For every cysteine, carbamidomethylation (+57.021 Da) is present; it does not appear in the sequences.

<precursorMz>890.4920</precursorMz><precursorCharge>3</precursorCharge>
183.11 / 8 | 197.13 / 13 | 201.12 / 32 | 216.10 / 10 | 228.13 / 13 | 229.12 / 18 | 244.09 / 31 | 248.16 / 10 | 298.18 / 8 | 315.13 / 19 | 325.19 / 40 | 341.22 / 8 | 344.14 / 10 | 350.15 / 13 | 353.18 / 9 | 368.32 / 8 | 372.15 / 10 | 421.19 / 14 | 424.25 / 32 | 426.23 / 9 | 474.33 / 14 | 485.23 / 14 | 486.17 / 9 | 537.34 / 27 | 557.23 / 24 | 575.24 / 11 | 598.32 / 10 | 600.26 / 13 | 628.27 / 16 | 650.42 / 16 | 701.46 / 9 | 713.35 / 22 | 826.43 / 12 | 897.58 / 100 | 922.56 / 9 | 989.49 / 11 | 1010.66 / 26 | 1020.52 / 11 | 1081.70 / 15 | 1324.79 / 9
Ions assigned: 248.16 (y2), 474.33 (y4), 701.46 (y6), 897.58 (y8), 1010.66 (y9), 1081.70 (y10), 1324.79 (y12), 229.12 (b2), 344.14 (b3), 600.26 (b5), 713.35 (b6), 826.43 (b7), 989.49 (b8), 201.12 (a2), 197.13 (int PV), 216.10 (int DQ-CO), 228.13 (int VQ), 244.09 (int DQ), 315.13 (int DQA), 325.19 (int PVQ), 341.22 (int QVL), 350.15 (int YW), 372.15 (int DQQ), 421.19 (int YWA), 424.25 (int PVQV), 485.23 (int LDQQ), 537.34 (int PVQVL), 650.42 (int PVQVLL)
Putative peptide: DLDQQLIYWAVDQAIPVQVLLTK (99%)
Mods: none
Chemical formula: C124H197N29O36
Calculated mass: 2668.4476 Da
Intensity explained: 81%
Bonds covered: 13 of 22
From protein: Probable GTP-binding protein EngB (engB, B6EPK9)
Protein positions: 134-156
Protein's organism: Aliivibrio salmonicida
Stretches of unproven order: D1-L2, W9-V11, D12-Q13, P16-V17, Q18-V19, T22-K23

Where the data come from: Sample from Aliivibrio salmonicida LFI1238. The sample: strain: LFI1238; medium: minimal medium with 1% beta-chitin as sole carbon source; time: mid-exponential phase. Protease used: trypsin. MS2 spectra: HCD, acquired on Q Exactive.